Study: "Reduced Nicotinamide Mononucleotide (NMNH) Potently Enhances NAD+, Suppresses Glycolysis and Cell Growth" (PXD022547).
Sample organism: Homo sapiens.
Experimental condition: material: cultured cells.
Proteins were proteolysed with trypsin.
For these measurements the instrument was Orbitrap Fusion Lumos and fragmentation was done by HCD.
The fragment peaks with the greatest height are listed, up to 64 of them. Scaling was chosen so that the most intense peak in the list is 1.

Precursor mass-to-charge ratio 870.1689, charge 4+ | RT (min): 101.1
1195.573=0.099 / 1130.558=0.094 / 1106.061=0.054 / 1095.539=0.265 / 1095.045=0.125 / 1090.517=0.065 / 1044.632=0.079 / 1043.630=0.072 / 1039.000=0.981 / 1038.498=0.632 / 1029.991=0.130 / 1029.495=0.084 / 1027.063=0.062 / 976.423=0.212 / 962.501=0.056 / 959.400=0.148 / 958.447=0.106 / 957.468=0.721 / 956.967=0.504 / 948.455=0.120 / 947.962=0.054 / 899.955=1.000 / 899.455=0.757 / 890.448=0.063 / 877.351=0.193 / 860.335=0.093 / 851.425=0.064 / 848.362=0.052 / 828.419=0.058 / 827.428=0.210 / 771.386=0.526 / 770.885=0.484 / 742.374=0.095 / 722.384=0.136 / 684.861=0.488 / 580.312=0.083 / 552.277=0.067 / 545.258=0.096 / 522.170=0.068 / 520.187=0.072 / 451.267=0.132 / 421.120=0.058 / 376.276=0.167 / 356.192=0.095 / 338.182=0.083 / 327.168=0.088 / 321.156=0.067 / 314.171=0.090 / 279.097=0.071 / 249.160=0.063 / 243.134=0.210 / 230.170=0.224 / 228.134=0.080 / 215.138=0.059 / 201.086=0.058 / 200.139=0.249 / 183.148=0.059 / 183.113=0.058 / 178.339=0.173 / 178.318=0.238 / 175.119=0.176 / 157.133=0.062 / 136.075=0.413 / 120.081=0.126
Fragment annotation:
imm Y 136.075
y1 175.119
a2 200.139
int. EA 201.086
int. LE-CO 215.138
b2 228.134
whole tag 230.170
int. LE 243.134
int. YD 279.097
int. LEA 314.171
y2-NH3 321.156
y2 338.182
b3 356.192
int. C(cam)ME 421.120
y3 451.267
int. C(cam)MEV 520.187
int. TC(cam)ME 522.170
y4 580.312
y9++ 684.861
y6 722.384
y10++ 742.374
y11++ 770.885
y11++ M+1 771.386
y12++ 827.428
y7 851.425
b7-NH3 860.335
b7 877.351
y14-H2O++ 890.448
y14++ 899.455
y14++ M+1 899.955
y15-H2O++ 947.962
y15-NH3++ 948.455
y15++ 956.967
y15++ M+1 957.468
b8-NH3 959.400
b8 976.423
y16-H2O++ 1029.495
y16-NH3++ 1029.991
y16++ 1038.498
y16++ M+1 1039.000
y17++ 1095.045
y17++ M+1 1095.539
y18++ 1130.558
What it could be: {"NLQTC(cam)MEVLEALYDGSLGDC(cam)K(tmt)EAAEIYR": "firm, 99%"}
PTMs: carbamidomethylation on C5, carbamidomethylation on C20 and a TMT 6/10/11-plex tag on K21
Elemental formula: C145[13C]4H238N37[15N]O51S3
Monoisotopic mass: 3476.6465 Da
Mass error: +0.0 ppm
Share of listed intensity explained: 85%
Cleavages seen: 19 of 27
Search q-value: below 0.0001
Source protein: N-alpha-acetyltransferase 15, NatA auxiliary subunit (NAA15, Q9BXJ9)
Residues: 798-825
Precursor neutral mass: 3476.646 Da
Stretches of unproven order: N1-L2, T4-E7, L9-E10, G15-S16, C20-K21